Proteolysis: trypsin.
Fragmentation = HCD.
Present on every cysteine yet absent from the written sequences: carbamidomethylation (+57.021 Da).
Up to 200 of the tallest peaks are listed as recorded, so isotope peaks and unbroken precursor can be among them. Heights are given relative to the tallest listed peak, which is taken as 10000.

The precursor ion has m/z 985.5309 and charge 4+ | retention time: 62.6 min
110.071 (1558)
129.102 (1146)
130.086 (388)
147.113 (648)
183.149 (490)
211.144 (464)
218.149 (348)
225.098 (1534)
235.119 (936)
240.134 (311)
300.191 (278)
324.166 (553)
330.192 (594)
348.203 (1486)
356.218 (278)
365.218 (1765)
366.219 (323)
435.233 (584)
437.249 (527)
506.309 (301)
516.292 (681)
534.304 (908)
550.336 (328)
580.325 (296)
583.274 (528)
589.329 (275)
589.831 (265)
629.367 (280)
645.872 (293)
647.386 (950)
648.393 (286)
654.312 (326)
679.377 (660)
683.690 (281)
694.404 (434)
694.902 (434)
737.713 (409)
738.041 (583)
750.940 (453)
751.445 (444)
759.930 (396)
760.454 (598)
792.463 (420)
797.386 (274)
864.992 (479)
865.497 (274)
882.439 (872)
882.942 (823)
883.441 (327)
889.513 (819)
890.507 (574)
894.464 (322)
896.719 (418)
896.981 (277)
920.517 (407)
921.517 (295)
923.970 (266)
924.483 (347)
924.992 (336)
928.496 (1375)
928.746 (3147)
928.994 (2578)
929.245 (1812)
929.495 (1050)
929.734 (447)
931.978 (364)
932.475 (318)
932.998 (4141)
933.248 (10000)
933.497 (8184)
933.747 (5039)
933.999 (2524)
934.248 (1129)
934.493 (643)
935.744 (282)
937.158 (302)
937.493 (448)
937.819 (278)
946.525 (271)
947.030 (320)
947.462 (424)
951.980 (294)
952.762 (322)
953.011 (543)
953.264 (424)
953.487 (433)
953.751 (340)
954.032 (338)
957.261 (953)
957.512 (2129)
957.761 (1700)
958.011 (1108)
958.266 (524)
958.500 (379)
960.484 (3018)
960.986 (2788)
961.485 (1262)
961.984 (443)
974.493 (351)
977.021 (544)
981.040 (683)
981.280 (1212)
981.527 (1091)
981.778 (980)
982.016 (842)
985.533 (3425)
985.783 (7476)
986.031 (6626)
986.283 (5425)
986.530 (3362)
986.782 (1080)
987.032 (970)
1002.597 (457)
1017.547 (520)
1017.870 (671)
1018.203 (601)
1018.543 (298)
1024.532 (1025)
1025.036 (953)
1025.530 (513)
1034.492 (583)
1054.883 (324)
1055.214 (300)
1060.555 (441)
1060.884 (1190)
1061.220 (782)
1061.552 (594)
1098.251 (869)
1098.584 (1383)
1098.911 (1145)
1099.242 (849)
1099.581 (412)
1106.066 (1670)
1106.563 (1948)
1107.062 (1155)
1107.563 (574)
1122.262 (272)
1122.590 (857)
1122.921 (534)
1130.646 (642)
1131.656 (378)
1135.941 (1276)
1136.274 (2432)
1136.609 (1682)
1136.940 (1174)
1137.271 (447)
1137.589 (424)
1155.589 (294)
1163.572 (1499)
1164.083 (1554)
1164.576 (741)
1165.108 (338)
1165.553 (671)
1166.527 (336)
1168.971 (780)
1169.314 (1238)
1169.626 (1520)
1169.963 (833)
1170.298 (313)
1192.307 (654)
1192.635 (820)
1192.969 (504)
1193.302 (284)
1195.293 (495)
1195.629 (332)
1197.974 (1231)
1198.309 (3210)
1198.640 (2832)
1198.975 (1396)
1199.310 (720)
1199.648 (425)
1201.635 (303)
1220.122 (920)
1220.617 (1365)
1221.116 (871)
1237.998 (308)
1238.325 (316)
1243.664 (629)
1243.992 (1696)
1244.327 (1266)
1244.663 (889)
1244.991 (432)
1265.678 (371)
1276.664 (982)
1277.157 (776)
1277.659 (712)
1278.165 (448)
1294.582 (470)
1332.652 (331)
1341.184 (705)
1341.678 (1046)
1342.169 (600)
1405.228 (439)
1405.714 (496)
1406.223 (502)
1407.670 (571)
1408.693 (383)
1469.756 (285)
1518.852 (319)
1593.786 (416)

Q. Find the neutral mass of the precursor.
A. M = (m/z − 1.00728) × 4 = 3938.094 Da.

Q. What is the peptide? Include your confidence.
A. LPHSVLLEIQKELLDYKGVGISVLEMSHRSSDFAK
Reliability: 99%

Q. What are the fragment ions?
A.
933.248  y33++++ isotope
933.497  y33++++ 2nd isotope
985.783  p++++ isotope
986.031  p++++ 2nd isotope
986.283  p++++ 3rd isotope
933.747  y33++++ 3rd isotope
932.998  y33++++
985.533  p++++
1198.309  y32+++ isotope
960.484  y18++
1198.640  y32+++ 2nd isotope
960.986  y18++ isotope
1136.274  y30+++ isotope
957.512  y34++++ isotope
1106.563  y20++ isotope
365.218  y3
957.761  y34++++ 2nd isotope
1243.992  y33+++ isotope
1136.609  y30+++ 2nd isotope
1106.066  y20++
110.071  H immonium
1164.083  y21++ isotope
1163.572  y21++
348.203  b3
1198.975  y32+++ 3rd isotope
1098.584  y29+++ isotope
1220.617  y22++ isotope
1135.941  y30+++
1244.327  y33+++ 2nd isotope
961.485  y18++ 2nd isotope
1169.314  y31+++ isotope
1197.974  y32+++
981.280  p-NH3++++
1060.884  y28+++ isotope
1136.940  y30+++ 3rd isotope
1107.062  y20++ 2nd isotope
129.102  y1-H2O
1098.911  y29+++ 2nd isotope
958.011  y34++++ 3rd isotope
981.527  p-NH3++++ isotope
1341.678  y24++ isotope
1024.532  y19++
1276.664  y23++
981.778  p-NH3++++ 2nd isotope
957.261  y34++++
1025.036  y19++ isotope
647.386  b6
1220.122  y22++
534.304  b5
1244.663  y33+++ 3rd isotope
882.439  y16++
1221.116  y22++ 2nd isotope
1098.251  y29+++
1099.242  y29+++ 3rd isotope
882.942  y16++ isotope
1192.635  b32+++ isotope
889.513  b8
1061.220  y28+++ 2nd isotope
1168.971  y31+++
1277.157  y23++ isotope
1164.576  y21++ 2nd isotope
1277.659  y23++ 2nd isotope
1341.184  y24++
981.040  p-H2O++++
516.292  b5-H2O
1165.553  y10
1192.307  b32+++
147.113  y1
1130.646  b10
1243.664  y33+++
1342.169  y24++ 2nd isotope
1061.552  y28+++ 3rd isotope
330.192  b3-H2O
435.233  b4
738.041  y20+++ isotope
1034.492  y9
1107.563  y20++ 3rd isotope
1407.670  y12
324.166  internal HSV
583.274  y10++
437.249  internal HSVL
1017.547  y27+++
1025.530  y19++ 2nd isotope
1192.969  b32+++ 2nd isotope
183.149  a2
864.992  b15++
1294.582  y11
211.144  b2
1002.597  b9
750.940  b13++
1278.165  y23++ 3rd isotope
937.493  y25+++ isotope
751.445  b13++ isotope
961.984  y18++ 3rd isotope
1060.555  y28+++
1405.228  y25++
694.902  b12++ isotope
694.404  b12++
947.462  y8
1593.786  y14
737.713  y20+++
130.086  y1-NH3
1131.656  b10 isotope
931.978  y17++
218.149  y2
883.441  y16++ 2nd isotope
654.312  y6
366.219  y3 isotope
894.464  y24+++
947.030  b16++ isotope
932.475  y17++ isotope
937.158  y25+++
506.309  a5
951.980  y18-NH3++
648.393  b6 isotope
1193.302  b32+++ 3rd isotope
356.218  internal LLE
937.819  y25+++ 2nd isotope
300.191  internal SVL
865.497  b15++ isotope
797.386  y14++
946.525  b16++